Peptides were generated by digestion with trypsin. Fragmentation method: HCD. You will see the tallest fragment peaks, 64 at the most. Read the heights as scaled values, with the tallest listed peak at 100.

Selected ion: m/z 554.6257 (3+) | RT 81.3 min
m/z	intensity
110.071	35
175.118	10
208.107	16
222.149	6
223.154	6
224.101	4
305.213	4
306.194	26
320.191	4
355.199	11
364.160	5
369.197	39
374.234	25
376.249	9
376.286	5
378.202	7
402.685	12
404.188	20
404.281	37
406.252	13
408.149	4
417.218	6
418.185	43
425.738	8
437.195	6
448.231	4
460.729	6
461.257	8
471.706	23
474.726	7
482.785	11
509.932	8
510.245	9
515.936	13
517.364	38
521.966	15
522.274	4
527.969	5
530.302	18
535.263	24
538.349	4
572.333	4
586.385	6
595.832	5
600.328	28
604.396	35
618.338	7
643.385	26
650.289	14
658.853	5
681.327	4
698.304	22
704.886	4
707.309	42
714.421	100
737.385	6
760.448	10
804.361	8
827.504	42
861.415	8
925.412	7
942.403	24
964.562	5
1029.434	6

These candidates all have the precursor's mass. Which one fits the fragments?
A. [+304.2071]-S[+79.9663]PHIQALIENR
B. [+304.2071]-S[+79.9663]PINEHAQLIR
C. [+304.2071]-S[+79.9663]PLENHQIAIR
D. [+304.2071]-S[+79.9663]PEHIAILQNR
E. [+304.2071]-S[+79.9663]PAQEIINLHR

Answer: D, [+304.2071]-S[+79.9663]PEHIAILQNR. Matched b and y ions: 2 for A, 2 for B, 2 for C, 13 for D and 2 for E.

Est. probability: 99%
Identified fragments: 175.12 is y(1) +R | 417.22 is y(3) +QN | 530.30 is y(4) +L | 643.39 is y(5) +I | 714.42 is y(6) +A | 827.50 is y(7) +I | 964.56 is y(8) +H | 482.79 is y(8)^2 | 595.83 is y(10)^2 +PE | 698.30 is b(3) +[+304.2071]-S[+79.9663]PE | 418.19 is b(4)^2 +H | 474.73 is b(5)^2 +I | 510.25 is b(6)^2 +A | 600.33 is b(3)-H3PO4 | 737.39 is b(4)-H3PO4 | 369.20 is b(4)-H3PO4^2 | 425.74 is b(5)-H3PO4^2 | 461.26 is b(6)-H3PO4^2 | 521.97 is precursor-H3PO4^3 | 364.16 is PEH internal | 110.07 is imm(H) | 305.21 is tag ion